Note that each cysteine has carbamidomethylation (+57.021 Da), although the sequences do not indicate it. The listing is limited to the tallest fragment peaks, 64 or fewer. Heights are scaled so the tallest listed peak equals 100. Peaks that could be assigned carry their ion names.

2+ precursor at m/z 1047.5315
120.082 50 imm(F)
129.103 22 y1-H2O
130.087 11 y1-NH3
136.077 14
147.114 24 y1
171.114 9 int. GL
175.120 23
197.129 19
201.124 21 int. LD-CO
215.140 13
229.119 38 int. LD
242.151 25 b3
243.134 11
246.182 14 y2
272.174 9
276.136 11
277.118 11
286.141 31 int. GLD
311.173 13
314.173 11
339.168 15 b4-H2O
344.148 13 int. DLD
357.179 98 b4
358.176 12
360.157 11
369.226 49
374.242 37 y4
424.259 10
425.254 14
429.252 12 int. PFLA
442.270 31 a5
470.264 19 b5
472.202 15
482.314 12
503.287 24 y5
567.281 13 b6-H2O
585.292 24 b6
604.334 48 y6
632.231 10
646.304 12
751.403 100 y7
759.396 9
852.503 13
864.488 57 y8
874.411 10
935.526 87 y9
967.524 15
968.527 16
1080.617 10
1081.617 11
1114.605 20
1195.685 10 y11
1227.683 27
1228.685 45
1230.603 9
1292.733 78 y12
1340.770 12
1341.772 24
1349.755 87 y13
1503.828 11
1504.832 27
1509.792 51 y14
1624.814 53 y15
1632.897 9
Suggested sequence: AGLDLDCGPFLAIFTEGAVK, strong
Formula: C95H148N22O29S
Precursor error: -0.9 ppm
Matched intensity: 67%
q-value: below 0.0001

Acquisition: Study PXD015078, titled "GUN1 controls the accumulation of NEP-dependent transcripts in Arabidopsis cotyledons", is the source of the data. Species of origin: Arabidopsis thaliana. Sample details: strain: Col-0; genotype: wild type; material: seedlings (cotyledons); treatment: none (no lincomycin); time: 6 days after sowing; extract: soluble protein fraction. Protein cleavage by trypsin. Measurements were performed with Q Exactive as the instrument.